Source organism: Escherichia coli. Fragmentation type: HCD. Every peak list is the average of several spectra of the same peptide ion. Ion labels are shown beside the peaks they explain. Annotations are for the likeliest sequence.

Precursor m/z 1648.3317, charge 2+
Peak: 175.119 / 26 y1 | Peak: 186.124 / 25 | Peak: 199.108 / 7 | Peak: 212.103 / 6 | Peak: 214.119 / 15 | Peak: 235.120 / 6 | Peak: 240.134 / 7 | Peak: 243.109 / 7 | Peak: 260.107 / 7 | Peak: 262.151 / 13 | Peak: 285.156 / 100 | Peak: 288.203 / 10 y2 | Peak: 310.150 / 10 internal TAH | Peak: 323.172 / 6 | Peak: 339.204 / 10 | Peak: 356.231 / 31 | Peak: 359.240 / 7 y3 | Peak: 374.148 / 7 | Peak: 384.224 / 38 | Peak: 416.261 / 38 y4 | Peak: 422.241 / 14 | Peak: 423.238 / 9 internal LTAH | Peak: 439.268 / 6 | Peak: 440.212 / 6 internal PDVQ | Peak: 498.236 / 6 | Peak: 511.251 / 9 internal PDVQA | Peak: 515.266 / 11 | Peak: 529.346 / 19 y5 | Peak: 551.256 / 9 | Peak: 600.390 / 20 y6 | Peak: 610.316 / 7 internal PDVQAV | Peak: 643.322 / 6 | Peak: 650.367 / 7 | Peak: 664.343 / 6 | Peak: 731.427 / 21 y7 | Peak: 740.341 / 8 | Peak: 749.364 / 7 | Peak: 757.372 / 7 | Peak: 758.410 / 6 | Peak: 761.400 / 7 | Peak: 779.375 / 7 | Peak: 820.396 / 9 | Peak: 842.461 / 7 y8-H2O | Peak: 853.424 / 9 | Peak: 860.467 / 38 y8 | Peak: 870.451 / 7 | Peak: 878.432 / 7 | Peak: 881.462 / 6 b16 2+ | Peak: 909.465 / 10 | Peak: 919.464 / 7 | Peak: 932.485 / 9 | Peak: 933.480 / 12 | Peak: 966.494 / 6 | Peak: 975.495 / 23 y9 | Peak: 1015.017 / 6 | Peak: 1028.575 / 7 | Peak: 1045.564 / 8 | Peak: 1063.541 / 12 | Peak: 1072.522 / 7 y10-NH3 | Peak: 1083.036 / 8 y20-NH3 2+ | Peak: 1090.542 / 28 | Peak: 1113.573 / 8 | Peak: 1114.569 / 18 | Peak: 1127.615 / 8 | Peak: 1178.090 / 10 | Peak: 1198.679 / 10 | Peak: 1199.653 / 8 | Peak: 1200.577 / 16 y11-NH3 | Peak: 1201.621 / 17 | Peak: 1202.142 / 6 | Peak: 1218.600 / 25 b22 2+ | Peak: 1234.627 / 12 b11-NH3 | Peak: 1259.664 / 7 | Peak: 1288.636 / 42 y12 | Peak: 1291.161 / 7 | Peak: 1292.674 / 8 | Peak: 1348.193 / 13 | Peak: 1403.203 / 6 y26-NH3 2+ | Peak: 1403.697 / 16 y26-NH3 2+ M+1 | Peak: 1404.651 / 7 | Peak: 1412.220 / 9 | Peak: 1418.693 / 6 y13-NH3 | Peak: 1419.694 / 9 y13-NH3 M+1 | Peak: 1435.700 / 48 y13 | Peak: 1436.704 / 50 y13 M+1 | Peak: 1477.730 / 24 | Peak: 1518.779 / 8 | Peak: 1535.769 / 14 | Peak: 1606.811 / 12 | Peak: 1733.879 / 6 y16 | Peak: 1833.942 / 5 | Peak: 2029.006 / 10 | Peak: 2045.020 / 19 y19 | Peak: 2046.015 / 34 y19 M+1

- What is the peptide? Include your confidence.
  LNVM[Oxidation]QNLLTAHPDVQAVFAQNDEMALGALR (95%)

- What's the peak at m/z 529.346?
  The peak at m/z 529.346 belongs to y5, i.e. the last 5 residues (LGALR), charge 1+.